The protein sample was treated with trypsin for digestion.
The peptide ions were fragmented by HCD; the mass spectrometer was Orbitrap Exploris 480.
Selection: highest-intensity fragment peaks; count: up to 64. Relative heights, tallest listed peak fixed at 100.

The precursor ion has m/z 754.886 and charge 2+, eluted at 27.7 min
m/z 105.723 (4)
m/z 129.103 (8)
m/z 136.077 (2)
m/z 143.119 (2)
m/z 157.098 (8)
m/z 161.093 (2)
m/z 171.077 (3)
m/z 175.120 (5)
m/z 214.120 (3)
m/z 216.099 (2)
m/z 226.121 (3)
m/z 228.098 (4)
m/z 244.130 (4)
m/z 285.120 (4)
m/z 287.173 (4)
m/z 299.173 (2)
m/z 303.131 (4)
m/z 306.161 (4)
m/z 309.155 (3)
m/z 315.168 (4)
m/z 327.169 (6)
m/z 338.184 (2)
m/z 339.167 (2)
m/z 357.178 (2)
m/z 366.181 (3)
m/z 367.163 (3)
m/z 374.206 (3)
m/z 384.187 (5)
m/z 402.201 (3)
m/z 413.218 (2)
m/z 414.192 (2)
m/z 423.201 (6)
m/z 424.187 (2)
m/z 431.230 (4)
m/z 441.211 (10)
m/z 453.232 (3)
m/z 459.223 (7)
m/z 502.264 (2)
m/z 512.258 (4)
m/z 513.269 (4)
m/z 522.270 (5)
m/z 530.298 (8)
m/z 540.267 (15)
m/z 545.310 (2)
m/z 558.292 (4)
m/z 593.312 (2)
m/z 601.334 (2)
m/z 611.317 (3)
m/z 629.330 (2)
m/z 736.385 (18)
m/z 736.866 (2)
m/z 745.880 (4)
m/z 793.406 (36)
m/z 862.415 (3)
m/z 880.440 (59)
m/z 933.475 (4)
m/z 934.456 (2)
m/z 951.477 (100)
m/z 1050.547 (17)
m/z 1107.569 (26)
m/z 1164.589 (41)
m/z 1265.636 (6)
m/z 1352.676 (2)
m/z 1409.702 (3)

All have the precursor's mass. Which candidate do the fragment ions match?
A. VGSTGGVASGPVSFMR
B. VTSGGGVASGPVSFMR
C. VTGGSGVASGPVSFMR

Best fit: A
Matched b and y ions per candidate: 20 for A, 17 for B and 16 for C.

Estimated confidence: confident
Fragment annotation:
- y(1), 175.120
- y(2), 306.161
- y(3), 453.232
- y(4), 540.267
- y(6), 736.385
- y(7), 793.406
- y(8), 880.440
- y(9), 951.477
- y(10), 1050.547
- y(11), 1107.569
- y(12), 1164.589
- y(13), 1265.636
- y(14), 1352.676
- y(15), 1409.702
- b(2), 157.098
- b(3), 244.130
- b(5), 402.201
- b(6), 459.223
- b(7), 558.292
- b(8), 629.330
- y(9)-H2O, 933.475
- y(9)-NH3, 934.456
- b(3)-H2O, 226.121
- b(4)-H2O, 327.169
- b(5)-H2O, 384.187
- b(6)-H2O, 441.211
- b(8)-H2O, 611.317
- a(2), 129.103
- a(5), 374.206
- a(6), 431.230
- a(7), 530.298
- a(8), 601.334
- p-H2O^2, 745.880
- internal GGV, 214.120
- internal TGG, 216.099
- internal GSTG, 303.131
- internal TGGV, 315.168